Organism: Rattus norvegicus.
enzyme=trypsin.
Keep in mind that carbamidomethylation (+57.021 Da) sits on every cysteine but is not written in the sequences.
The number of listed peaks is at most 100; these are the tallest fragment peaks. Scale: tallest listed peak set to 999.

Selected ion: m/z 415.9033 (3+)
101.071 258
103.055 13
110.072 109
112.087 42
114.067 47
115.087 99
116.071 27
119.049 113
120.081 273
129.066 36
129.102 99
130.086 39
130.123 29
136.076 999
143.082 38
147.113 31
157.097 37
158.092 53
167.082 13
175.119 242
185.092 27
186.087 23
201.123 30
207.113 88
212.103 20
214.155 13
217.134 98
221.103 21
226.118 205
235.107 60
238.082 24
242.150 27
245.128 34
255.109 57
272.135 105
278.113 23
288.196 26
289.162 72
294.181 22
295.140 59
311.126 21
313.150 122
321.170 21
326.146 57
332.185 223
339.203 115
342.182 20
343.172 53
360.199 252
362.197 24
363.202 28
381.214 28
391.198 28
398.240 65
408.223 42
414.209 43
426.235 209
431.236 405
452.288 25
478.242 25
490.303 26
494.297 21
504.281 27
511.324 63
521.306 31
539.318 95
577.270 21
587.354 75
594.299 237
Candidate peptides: {"SPQLLIYAANR": "secure, 99%"}
Precursor error: +0.3 ppm
Explained intensity: 70%
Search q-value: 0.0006
Neutral mass: 1244.688 Da
Order not fixed by the main ion series: S1-P2
Assigned peaks: 101.071: imm. Q | 112.087: imm. R-17 | 115.087: internal AA-28 | 136.076: imm. Y | 143.082: internal AA | 157.097: a2 | 158.092: y1-17 | 167.082: b2-18 | 175.119: y1 | 185.092: b2 | 186.087: internal AN | 207.113: internal YA-28 | 214.155: internal QL-28 | 226.118: internal PQ | 235.107: internal YA | 242.150: internal QL | 272.135: y2-17 | 289.162: y2 | 295.140: b3-18 | 313.150: b3 | 339.203: internal PQL | 343.172: y3-17 | 360.199: y3 | 398.240: a4 | 408.223: b4-18 | 414.209: y4-17 | 426.235: b4 | 431.236: y4 | 452.288: internal PQLL | 511.324: a5 | 521.306: b5-18 | 539.318: b5 | 577.270: y5-17 | 594.299: y5